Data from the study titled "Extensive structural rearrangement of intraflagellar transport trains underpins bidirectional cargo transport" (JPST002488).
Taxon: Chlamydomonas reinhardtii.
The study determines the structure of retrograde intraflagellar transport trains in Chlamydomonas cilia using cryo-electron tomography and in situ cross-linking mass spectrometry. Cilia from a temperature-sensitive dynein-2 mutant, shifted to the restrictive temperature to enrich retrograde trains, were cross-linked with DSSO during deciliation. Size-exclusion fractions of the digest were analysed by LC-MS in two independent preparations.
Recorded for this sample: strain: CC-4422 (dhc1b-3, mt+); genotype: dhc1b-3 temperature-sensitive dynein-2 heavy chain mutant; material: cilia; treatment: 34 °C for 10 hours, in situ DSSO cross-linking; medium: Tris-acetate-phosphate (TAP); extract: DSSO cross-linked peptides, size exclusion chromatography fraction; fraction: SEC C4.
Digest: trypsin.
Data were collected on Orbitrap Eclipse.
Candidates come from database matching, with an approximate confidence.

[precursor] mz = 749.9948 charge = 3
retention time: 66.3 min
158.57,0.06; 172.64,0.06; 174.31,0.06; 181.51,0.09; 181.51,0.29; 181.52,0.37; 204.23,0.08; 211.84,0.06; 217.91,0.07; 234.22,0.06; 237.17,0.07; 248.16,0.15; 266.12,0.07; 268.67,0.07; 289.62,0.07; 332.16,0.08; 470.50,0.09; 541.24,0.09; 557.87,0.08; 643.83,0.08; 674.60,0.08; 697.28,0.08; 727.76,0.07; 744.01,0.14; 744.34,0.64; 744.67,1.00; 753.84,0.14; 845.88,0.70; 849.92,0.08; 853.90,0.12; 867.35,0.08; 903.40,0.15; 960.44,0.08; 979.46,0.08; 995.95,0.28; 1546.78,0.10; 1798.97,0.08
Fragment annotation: y(12)(2+) 753.84, y(14)(2+) 845.88, y(15)(2+) 903.40
Peptide matches:
  (-17.03)-QM(+15.99)ALDPSYDFENMREAFGK 60%
  anything else 40%